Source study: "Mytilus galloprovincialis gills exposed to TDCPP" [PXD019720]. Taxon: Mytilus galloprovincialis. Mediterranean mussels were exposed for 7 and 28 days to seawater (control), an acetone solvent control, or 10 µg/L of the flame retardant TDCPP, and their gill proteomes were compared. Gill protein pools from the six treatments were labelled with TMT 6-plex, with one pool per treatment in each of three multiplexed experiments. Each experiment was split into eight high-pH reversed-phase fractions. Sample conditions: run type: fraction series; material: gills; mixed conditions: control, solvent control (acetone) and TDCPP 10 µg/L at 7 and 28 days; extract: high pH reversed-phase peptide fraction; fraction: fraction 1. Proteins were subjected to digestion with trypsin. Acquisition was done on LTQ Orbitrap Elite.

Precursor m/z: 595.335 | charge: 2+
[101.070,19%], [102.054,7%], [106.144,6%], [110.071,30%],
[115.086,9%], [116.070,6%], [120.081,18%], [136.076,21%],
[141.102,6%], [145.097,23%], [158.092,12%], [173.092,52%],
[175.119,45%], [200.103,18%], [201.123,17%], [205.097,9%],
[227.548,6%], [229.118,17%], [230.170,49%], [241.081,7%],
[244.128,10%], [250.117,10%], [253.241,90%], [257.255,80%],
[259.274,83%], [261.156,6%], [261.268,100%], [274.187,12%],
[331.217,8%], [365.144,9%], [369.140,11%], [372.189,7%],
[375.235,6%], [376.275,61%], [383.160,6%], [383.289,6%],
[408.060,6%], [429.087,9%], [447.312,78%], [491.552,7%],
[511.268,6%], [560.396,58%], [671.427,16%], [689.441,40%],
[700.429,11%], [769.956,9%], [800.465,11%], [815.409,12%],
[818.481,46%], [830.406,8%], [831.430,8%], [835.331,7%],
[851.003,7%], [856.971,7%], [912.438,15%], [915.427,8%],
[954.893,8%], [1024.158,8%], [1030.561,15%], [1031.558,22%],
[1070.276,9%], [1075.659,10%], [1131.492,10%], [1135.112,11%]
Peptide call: TAAQEELAK[+229.1629] [very high]
Mods: a TMT 6/10/11-plex tag on K9
Formula: C48[13C]4H89N12[15N]O18
Backbone bonds with an ion: 7 of 8
Precursor neutral mass: 1188.655 Da
Order not fixed by the main ion series: T1-A2
Peaks accounted for:
[101.070,19%] = Imm-Q, [102.054,7%] = Imm-E, [106.144,6%] = ?, [110.071,30%] = ?,
[115.086,9%] = ?, [116.070,6%] = ?, [120.081,18%] = ?, [136.076,21%] = ?,
[141.102,6%] = ?, [145.097,23%] = a_2, [158.092,12%] = ?, [173.092,52%] = b_2,
[175.119,45%] = ?, [200.103,18%] = ?, [201.123,17%] = ?, [205.097,9%] = ?,
[227.548,6%] = ?, [229.118,17%] = ?, [230.170,49%] = tag ion, [241.081,7%] = ?,
[244.128,10%] = b_3, [250.117,10%] = ?, [253.241,90%] = ?, [257.255,80%] = ?,
[259.274,83%] = ?, [261.156,6%] = ?, [261.268,100%] = ?, [274.187,12%] = ?,
[331.217,8%] = ?, [365.144,9%] = ?, [369.140,11%] = ?, [372.189,7%] = b_4,
[375.235,6%] = ?, [376.275,61%] = y_1, [383.160,6%] = ?, [383.289,6%] = ?,
[408.060,6%] = ?, [429.087,9%] = ?, [447.312,78%] = y_2, [491.552,7%] = ?,
[511.268,6%] = ?, [560.396,58%] = y_3, [671.427,16%] = y_4-H2O, [689.441,40%] = y_4,
[700.429,11%] = ?, [769.956,9%] = ?, [800.465,11%] = y_5-H2O, [815.409,12%] = ?,
[818.481,46%] = y_5, [830.406,8%] = ?, [831.430,8%] = ?, [835.331,7%] = ?,
[851.003,7%] = ?, [856.971,7%] = ?, [912.438,15%] = ?, [915.427,8%] = ?,
[954.893,8%] = ?, [1024.158,8%] = ?, [1030.561,15%] = ?, [1031.558,22%] = ?,
[1070.276,9%] = ?, [1075.659,10%] = ?, [1131.492,10%] = ?, [1135.112,11%] = ?